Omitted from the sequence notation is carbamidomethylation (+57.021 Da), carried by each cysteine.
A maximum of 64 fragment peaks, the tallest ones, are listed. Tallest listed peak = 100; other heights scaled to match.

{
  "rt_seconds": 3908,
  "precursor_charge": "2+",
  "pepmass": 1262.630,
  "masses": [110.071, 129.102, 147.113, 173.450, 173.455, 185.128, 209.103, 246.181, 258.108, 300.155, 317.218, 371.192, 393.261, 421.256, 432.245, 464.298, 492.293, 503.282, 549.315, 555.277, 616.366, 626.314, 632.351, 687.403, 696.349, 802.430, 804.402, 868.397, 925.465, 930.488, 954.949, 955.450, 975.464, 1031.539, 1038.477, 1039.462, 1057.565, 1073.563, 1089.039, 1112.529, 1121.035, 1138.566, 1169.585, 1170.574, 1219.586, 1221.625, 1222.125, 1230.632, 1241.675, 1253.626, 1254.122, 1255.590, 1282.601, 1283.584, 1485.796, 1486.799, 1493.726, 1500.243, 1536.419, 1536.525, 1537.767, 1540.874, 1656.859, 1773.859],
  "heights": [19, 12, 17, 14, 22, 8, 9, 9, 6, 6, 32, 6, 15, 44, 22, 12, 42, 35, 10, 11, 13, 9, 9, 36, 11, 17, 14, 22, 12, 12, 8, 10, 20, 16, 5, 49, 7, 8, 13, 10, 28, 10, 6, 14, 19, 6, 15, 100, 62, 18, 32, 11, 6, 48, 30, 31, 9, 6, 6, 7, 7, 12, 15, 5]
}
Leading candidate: AIVHAGM[+15.9949]GN[+0.9840]GNPFPLTQDALADAVK, probability 0.98
Molecular formula: C110H174N30O36S; Matched intensity: 88%; Protein's organism: Sulfurospirillum multivorans; Order not shown by the fragments: A1-I2, G8-N9, G10-N11, P12-F13, P14-L15
Ions assigned:
110.071 → imm H
129.102 → y1-H2O
147.113 → y1
185.128 → b2
209.103 → int. HA
246.181 → y2
258.108 → int. ADA
300.155 → int. DAL
317.218 → y3
371.192 → int. DALA
393.261 → a4
421.256 → b4
432.245 → y4
464.298 → a5
492.293 → b5
503.282 → y5
549.315 → b6
555.277 → int. PLTQD
616.366 → y6
626.314 → int. PLTQDA
632.351 → b7-CH4SO
687.403 → y7
696.349 → b7
802.430 → y8
804.402 → b9-CH4SO
868.397 → b9
930.488 → y9
954.949 → b19++
955.450 → b19++ 13C
975.464 → b11-CH4SO
1031.539 → y10
1039.462 → b11
1089.039 → y22-CH4SO++
1112.529 → y22-NH3++
1121.035 → y22++
1138.566 → y23-CH4SO++
1170.574 → y23++
1219.586 → b13-CH4SO
1230.632 → precursor-CH4SO++
1241.675 → y12
1253.626 → precursor-H2O++
1254.122 → precursor-NH3++
1255.590 → a13
1283.584 → b13
1485.796 → y14
1486.799 → y14 13C
1493.726 → b15
1656.859 → y16
1773.859 → b18-CH4SO

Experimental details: Species in the dataset: Sulfurospirillum multivorans and Sulfurospirillum cavolei NBRC 109482. Conditions of this sample: material: cells; extract: crude extract, short SDS gel cleanup. The protein sample was treated with trypsin for digestion. Fragmentation: HCD; instrument: Orbitrap Fusion.